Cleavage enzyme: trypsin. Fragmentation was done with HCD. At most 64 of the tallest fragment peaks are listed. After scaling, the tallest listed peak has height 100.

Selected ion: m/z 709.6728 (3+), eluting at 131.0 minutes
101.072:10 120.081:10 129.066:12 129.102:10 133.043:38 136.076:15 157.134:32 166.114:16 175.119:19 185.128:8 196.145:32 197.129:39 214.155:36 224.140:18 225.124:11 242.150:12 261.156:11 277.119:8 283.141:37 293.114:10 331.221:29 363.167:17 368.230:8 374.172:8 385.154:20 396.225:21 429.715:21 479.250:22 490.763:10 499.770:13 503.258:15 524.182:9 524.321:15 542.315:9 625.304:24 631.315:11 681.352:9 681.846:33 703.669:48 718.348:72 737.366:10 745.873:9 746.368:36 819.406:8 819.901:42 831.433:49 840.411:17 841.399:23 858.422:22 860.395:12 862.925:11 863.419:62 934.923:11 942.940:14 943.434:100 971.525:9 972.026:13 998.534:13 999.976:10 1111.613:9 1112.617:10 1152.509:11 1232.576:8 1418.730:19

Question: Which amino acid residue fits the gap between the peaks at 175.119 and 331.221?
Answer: For a gap of 156.102, the match is arginine (R), with residue mass 156.101.

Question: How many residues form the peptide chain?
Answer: It contains 16 residues.

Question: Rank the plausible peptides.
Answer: QLC[Carbamidomethyl]SFEIYEVPWEN[Deamidated]RR (99%)

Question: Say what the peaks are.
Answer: y1 = 175.119; y2 = 331.221; y2^2 = 166.114; y6 = 858.422; y6^2 = 429.715; y7^2 = 479.250; y9^2 = 625.304; y10^2 = 681.846; y11^2 = 746.368; y12^2 = 819.901; y13^2 = 863.419; y14^2 = 943.434; y15^2 = 999.976; b2 = 242.150; y6-H2O = 840.411; y6-NH3 = 841.399; y9-NH3 = 1232.576; y11-H2O^2 = 737.366; y14-NH3^2 = 934.923; b2-H2O = 224.140; b2-NH3 = 225.124; b3-NH3 = 385.154; b7-H2O = 860.395; b9-H2O = 1152.509; a1 = 101.072; a2 = 214.155; prec-H2O^3 = 703.669; internal VP = 197.129; internal FE = 277.119; internal YE = 293.114; internal C[Carbamidomethyl]SFE = 524.182; immonium F = 120.081; immonium C(cam) = 133.043; immonium Y = 136.076

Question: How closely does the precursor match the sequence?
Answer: Since the calculated m/z is 709.6703, the error works out to +3.5 ppm.